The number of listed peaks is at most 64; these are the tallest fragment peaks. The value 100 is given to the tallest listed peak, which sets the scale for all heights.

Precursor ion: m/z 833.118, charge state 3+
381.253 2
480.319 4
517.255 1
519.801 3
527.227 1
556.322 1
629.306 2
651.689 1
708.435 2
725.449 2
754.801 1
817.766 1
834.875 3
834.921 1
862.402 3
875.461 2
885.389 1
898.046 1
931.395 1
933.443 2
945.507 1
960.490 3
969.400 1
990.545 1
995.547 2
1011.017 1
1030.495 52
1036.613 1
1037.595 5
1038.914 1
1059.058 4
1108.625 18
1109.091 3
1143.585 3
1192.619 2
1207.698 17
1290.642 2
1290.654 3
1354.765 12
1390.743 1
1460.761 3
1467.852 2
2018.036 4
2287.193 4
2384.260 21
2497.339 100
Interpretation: no peptide assigned

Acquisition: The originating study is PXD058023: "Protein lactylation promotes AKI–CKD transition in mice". Organism(s): Mus musculus. Conditions of this sample: material: kidney. The digesting enzyme was trypsin. Mass spectrometer used: timsTOF Pro. Charge deconvolution was applied to those fragments whose charge was readable.